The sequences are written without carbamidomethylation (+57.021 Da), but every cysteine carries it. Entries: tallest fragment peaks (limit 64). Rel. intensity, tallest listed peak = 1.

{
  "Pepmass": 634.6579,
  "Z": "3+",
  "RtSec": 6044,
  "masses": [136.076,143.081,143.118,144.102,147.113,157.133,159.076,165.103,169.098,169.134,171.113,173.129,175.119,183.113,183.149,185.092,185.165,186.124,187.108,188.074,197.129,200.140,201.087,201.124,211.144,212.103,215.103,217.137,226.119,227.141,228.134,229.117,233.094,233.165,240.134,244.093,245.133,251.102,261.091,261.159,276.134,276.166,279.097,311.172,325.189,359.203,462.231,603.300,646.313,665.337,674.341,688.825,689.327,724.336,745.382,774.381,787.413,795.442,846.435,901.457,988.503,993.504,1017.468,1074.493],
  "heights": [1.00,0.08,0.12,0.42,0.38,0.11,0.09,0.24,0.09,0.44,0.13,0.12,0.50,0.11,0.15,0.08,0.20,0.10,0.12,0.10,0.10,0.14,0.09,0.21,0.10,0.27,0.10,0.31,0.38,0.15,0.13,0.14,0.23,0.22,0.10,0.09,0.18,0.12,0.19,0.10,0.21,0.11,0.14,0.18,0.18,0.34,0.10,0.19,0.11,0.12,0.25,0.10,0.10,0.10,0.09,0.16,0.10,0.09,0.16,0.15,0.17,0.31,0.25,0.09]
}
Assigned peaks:
y1 +R: 175.119
y4 +YQH: 603.300
y5 +A: 674.341
y6 +L: 787.413
y7 +N: 901.457
y8 +S: 988.503
y11++ +EM(+15.99)I: 689.327
b2 +PQ: 226.119
b3 +V: 325.189
y12-NH3++: 724.336
imm. Y: 136.076
Matches:
* PQVLSEM(+15.99)ISNLAYQHR	very strong
Chemical formula: C82H132N24O26S
Theoretical neutral mass: 1900.9465 Da
Error: +2.8 ppm
Explained intensity: 27%
Bonds covered: 9 of 15
Organism: Caenorhabditis elegans

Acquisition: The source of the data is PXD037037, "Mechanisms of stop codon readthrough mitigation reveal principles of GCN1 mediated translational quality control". The study covers Caenorhabditis elegans and Homo sapiens. The protease used was trypsin. For these measurements the instrument was Q Exactive HF and fragmentation was done by HCD.